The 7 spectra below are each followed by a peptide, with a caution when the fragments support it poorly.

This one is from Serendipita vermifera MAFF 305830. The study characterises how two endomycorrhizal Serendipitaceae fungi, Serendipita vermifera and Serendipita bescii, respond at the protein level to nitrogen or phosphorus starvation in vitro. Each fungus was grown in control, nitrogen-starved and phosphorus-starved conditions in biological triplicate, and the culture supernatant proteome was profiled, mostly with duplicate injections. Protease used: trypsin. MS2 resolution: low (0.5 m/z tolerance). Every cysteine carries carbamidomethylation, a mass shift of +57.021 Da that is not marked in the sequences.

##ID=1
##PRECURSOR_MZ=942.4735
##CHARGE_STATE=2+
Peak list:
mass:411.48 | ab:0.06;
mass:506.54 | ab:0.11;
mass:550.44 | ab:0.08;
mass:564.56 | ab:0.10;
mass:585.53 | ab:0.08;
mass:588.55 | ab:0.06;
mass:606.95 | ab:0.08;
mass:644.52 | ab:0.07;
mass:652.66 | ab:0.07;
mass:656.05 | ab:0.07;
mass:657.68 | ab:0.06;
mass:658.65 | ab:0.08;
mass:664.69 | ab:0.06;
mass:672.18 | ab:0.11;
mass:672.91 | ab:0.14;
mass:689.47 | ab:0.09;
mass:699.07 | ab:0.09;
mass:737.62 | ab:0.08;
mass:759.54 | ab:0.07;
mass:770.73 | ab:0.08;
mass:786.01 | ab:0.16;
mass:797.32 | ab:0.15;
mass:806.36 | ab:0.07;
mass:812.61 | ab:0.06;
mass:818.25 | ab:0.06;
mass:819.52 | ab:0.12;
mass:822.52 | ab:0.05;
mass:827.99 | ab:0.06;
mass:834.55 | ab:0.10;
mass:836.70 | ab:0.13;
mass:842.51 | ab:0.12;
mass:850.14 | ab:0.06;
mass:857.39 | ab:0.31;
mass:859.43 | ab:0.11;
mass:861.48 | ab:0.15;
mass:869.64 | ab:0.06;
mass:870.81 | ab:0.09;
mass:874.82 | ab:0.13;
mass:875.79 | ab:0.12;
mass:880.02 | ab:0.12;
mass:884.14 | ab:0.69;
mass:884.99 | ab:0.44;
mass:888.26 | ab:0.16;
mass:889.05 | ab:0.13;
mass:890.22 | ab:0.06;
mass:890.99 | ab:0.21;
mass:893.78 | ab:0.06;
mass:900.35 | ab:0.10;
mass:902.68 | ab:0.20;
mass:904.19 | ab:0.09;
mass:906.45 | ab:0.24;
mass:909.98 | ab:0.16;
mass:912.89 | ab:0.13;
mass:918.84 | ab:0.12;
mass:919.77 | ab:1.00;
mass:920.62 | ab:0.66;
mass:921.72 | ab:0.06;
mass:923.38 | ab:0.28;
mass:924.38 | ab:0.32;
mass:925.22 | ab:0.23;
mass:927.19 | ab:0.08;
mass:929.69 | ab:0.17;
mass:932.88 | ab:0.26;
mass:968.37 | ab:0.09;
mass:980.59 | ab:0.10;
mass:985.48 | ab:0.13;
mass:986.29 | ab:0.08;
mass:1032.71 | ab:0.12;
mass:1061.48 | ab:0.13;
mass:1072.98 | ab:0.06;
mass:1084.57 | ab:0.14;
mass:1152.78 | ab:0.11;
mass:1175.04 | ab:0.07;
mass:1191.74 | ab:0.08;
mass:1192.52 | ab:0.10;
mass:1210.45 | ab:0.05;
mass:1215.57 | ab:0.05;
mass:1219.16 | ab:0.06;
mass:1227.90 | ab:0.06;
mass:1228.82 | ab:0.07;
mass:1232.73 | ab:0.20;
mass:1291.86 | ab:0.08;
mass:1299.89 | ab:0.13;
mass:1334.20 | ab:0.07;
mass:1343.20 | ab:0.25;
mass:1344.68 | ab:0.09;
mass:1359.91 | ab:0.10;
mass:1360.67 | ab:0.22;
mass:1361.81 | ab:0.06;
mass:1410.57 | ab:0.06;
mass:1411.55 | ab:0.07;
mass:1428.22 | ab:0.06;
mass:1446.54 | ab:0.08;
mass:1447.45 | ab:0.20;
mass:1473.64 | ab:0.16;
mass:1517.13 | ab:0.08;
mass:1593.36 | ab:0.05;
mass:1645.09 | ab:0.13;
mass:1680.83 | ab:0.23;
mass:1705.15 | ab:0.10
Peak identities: 857.39 y9, 985.48 y10, 986.29 y10 isotope, 1084.57 b10, 1215.57 y12-NH3, 1360.67 y13, 1361.81 y13 isotope, 1473.64 y14, 1680.83 b16
Peptide call: SPIIIQCSQGGSAFYAGK
Match confidence: high, 99%
Theoretical neutral mass: 1882.9247 Da
Matched intensity: 10%
Organism: Serendipita vermifera
Observed mass: 1882.932 Da

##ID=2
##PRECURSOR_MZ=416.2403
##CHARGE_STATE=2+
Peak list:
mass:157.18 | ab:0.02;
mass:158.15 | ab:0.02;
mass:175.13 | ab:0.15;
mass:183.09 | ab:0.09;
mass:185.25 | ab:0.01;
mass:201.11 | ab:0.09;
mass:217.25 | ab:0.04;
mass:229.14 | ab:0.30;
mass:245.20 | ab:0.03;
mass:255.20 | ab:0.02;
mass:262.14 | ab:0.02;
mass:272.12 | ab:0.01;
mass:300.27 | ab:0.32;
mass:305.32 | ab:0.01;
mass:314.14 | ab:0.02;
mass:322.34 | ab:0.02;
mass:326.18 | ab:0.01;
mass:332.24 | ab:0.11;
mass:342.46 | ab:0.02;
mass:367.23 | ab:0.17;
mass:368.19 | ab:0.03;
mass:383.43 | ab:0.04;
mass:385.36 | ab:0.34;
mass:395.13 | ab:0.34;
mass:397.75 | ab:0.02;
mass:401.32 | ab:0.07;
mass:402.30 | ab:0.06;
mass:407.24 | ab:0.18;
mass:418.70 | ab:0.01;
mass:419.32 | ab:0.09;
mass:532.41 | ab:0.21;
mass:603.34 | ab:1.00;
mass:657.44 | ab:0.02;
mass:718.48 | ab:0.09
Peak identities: 157.18 y1-H2O, 175.13 y1, 201.11 a2, 229.14 b2, 300.27 b3, 385.36 a4, 401.32 y3-H2O, 407.24 p-H2O 2+, 419.32 y3, 532.41 y4, 603.34 y5, 657.44 b6, 718.48 y6
Peptide call: LDALPFR
Match confidence: high, 99%
Theoretical neutral mass: 830.4650 Da
Matched intensity: 73%
Organism: Serendipita vermifera
Observed mass: 830.466 Da

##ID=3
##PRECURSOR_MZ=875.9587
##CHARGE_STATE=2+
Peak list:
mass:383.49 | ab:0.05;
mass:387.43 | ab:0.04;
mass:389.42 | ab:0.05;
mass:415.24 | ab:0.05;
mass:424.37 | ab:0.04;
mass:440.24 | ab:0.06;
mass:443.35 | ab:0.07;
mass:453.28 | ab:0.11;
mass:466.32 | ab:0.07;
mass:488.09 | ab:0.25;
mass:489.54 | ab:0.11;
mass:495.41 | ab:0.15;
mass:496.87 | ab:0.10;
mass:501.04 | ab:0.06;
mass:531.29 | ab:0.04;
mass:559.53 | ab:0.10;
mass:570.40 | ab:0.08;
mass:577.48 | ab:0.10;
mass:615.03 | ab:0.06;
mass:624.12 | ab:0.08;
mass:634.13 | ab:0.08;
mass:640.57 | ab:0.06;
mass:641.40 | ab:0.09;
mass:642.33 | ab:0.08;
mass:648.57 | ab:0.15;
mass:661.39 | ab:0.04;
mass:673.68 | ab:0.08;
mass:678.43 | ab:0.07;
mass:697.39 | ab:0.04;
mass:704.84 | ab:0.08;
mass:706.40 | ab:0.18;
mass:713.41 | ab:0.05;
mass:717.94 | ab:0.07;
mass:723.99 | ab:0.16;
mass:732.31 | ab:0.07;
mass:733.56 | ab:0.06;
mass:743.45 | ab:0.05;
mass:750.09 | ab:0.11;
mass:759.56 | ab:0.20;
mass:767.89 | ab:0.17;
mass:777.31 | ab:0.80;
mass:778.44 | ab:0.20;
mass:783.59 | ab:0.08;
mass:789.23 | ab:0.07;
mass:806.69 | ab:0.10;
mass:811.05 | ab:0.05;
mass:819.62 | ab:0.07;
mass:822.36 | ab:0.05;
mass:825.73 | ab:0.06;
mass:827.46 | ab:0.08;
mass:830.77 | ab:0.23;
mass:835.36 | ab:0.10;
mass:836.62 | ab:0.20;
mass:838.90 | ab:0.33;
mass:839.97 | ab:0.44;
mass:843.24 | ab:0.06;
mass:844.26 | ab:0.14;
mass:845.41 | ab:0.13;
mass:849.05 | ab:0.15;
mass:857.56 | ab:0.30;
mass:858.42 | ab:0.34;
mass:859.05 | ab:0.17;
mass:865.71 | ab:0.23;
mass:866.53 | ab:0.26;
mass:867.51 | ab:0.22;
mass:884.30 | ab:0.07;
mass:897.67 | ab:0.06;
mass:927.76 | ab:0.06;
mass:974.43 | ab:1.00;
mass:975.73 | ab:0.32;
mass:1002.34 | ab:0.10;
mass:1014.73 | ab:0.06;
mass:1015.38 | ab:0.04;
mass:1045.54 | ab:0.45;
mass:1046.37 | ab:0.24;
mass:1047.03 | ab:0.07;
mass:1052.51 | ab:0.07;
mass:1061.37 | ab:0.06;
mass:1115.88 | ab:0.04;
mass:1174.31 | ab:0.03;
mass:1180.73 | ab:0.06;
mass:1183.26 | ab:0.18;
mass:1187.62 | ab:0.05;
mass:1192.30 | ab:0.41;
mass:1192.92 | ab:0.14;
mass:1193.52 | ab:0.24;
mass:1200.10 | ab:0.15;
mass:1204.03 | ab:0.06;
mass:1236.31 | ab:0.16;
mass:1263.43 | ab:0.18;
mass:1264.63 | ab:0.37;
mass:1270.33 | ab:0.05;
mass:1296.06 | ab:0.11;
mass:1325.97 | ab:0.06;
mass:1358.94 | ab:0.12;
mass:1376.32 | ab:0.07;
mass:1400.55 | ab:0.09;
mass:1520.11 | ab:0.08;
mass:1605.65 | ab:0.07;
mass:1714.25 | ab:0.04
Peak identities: 488.09 b5, 531.29 a6, 577.48 y5, 678.43 a7, 706.40 b7, 777.31 b8, 778.44 b8 isotope, 974.43 y9, 1045.54 y10, 1046.37 y10 isotope, 1192.30 y11, 1263.43 y12
Peptide call: AGM[Oxidation]IVAFAPSNVTTEVK
Match confidence: high, 99%
Theoretical neutral mass: 1749.8971 Da
Matched intensity: 28%
Organism: Serendipita vermifera
Observed mass: 1749.903 Da

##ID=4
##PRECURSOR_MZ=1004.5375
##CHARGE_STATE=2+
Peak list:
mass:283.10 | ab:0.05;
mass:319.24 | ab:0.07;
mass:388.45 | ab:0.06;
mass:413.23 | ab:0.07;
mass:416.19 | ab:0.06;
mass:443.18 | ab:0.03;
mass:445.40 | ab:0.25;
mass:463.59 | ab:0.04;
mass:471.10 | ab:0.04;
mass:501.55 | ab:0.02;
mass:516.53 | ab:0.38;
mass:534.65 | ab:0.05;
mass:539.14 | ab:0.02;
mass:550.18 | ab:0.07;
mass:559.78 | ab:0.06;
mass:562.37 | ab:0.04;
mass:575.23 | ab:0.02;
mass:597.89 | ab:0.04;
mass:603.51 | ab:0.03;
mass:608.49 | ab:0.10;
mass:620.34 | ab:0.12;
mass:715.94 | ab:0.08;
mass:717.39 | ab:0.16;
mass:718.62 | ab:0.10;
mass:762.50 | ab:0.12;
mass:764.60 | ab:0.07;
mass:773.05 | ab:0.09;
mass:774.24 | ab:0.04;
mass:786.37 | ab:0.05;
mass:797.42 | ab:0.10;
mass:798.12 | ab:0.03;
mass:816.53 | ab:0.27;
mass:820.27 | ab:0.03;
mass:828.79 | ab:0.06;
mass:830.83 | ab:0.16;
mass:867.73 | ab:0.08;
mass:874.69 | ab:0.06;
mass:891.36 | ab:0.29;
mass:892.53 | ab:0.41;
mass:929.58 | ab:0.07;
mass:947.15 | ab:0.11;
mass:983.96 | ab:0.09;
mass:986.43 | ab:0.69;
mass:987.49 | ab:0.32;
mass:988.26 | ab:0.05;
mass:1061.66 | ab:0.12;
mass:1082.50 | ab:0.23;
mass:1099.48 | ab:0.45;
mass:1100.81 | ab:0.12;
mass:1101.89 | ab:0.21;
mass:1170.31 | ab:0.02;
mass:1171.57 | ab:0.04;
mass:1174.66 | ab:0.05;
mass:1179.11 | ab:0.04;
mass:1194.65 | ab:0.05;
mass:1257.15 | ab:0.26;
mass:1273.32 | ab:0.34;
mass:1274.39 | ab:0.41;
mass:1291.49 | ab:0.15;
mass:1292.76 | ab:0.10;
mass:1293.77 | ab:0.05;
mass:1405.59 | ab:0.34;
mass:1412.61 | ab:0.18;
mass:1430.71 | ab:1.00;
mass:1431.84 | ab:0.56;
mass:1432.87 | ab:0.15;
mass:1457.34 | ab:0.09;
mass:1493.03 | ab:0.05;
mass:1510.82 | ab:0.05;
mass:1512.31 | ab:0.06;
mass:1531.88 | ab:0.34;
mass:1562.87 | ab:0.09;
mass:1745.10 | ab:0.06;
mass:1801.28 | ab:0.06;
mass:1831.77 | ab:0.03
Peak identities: 516.53 y4, 603.51 y5, 715.94 y13 2+, 717.39 y6, 816.53 y7, 820.27 b7-H2O, 891.36 b8-H2O, 929.58 y8, 986.43 y9, 987.49 y9 isotope, 1061.66 b10-H2O, 1082.50 y10-NH3, 1099.48 y10, 1174.66 b11-H2O, 1291.49 b12, 1405.59 b13, 1412.61 y13-H2O, 1430.71 y13, 1431.84 y13 isotope, 1531.88 y14
Peptide call: FETVTPYAIGIVNSPMLR
Match confidence: high, 99%
Theoretical neutral mass: 2007.0499 Da
Matched intensity: 53%
Organism: Serendipita vermifera
Observed mass: 2007.060 Da

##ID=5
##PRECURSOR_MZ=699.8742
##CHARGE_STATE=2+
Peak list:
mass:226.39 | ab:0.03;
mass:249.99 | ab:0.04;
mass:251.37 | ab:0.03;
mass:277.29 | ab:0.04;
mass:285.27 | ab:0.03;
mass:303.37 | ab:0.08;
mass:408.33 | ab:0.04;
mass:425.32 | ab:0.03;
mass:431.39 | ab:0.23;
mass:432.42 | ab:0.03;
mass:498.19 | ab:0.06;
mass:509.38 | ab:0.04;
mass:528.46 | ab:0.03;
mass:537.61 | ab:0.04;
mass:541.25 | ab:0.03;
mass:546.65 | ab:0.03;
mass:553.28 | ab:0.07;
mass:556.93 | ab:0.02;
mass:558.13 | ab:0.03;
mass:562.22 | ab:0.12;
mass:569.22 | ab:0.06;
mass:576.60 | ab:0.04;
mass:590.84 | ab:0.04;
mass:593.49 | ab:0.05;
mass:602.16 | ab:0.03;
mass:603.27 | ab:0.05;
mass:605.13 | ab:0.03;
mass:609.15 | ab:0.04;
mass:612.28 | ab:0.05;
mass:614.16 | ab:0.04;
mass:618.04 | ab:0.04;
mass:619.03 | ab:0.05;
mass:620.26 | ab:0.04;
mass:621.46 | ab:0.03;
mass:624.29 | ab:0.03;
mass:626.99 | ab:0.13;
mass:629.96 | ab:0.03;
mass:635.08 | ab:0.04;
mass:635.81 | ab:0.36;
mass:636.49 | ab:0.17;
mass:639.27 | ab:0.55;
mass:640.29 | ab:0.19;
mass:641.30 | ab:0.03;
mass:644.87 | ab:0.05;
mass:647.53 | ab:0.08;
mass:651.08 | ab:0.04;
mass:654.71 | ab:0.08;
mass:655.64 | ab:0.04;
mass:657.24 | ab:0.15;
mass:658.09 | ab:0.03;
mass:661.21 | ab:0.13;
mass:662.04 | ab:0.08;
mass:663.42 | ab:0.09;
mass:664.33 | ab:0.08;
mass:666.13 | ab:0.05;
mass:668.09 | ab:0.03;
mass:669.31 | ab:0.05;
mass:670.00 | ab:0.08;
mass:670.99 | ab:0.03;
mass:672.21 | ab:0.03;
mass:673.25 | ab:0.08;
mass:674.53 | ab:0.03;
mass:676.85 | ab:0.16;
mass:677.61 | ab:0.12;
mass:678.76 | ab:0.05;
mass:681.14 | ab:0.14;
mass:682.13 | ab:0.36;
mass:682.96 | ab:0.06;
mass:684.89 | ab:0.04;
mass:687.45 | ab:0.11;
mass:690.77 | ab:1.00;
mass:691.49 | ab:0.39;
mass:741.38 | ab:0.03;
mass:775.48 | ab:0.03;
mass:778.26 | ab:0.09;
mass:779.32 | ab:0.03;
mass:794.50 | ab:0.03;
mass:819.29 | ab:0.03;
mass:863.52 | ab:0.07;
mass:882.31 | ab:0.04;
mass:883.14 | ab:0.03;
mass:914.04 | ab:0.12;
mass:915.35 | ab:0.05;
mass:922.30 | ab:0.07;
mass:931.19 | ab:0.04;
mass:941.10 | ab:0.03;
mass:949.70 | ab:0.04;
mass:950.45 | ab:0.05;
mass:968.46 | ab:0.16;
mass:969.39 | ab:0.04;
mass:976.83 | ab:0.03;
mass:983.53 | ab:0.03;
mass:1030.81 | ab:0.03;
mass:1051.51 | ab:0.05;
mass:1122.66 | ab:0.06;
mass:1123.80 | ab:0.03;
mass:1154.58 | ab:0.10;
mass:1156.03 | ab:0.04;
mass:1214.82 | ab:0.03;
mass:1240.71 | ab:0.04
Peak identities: 277.29 b2, 285.27 y2-H2O, 303.37 y2, 431.39 y3, 432.42 y3 isotope, 528.46 y4-H2O, 562.22 y10 2+, 603.27 y5, 624.29 b5, 626.99 b11 2+, 687.45 y6-NH3, 690.77 p-H2O 2+, 775.48 y7, 778.26 b7-H2O, 779.32 b7-H2O isotope, 950.45 b9-H2O, 968.46 b9, 969.39 b9 isotope, 1122.66 y10, 1123.80 y10 isotope
Peptide call: YLAEFATGDKRK
Match confidence: high, 99%
Theoretical neutral mass: 1397.7303 Da
Matched intensity: 29%
Organism: Serendipita vermifera
Observed mass: 1397.734 Da

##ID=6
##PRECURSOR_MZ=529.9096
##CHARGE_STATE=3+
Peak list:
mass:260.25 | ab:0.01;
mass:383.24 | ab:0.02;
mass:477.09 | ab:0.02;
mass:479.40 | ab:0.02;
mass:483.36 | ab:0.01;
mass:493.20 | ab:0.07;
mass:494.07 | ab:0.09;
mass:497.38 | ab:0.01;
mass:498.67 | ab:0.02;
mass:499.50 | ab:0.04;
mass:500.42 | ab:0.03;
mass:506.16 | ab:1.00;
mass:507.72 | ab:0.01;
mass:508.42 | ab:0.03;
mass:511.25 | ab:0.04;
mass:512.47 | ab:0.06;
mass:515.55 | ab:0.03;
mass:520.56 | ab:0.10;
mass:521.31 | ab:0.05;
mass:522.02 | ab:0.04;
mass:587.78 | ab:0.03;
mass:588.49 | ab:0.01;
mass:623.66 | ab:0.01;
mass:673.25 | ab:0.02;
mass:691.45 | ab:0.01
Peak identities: 506.16 y4 or b4
Peptide call: VWGYDDSSATYAPR
Match confidence: low, 60%
Other possibilities: anything else [low, 40%]
Observed mass: 1586.707 Da

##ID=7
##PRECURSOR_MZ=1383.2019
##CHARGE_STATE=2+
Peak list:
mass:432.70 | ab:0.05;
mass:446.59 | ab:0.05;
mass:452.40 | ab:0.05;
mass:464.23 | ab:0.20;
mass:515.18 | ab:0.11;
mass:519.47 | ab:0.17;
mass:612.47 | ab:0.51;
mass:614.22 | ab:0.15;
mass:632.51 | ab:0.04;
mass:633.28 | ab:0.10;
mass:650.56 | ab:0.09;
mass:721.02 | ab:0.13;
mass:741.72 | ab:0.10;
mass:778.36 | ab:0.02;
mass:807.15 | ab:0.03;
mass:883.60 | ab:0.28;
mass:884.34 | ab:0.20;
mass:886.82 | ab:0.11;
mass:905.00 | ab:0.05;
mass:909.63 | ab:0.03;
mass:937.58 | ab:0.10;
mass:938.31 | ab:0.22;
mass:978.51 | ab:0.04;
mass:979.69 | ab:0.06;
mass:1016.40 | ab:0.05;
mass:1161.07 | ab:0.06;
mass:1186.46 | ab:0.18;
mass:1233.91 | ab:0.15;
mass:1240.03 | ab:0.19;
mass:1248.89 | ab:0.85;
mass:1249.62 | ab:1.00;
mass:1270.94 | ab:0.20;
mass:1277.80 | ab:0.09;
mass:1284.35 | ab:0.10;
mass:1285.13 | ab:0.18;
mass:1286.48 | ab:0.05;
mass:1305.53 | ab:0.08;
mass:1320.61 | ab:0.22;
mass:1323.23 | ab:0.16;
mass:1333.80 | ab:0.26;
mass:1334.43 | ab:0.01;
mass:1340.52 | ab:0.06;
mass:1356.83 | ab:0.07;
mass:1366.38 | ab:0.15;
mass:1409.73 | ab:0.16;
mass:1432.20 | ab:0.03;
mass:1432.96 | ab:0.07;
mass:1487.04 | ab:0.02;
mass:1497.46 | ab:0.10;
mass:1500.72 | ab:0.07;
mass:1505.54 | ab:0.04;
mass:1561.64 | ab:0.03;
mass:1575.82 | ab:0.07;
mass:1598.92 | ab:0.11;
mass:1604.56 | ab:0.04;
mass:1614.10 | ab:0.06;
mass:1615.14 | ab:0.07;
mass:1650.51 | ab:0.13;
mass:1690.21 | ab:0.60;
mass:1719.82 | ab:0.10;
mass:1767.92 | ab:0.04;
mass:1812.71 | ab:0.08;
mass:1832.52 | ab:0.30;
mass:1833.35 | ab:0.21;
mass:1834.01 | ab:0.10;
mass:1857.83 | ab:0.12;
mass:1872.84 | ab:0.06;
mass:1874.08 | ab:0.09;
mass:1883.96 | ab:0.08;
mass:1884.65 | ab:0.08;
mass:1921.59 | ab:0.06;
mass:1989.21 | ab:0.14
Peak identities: 464.23 b5, 515.18 y5, 612.47 y6, 632.51 b7-H2O, 650.56 b7, 741.72 y7, 883.60 y9, 1248.89 y25 2+, 1284.35 y26 2+, 1333.80 b14, 1432.96 y14, 1719.82 y17, 1767.92 b18
Peptide call: TPAPPSVPADLASELSAYDAAEPSLAPK
Match confidence: fairly high, 95%
Theoretical neutral mass: 2764.3807 Da
Matched intensity: 27%
Organism: Serendipita vermifera
Observed mass: 2764.389 Da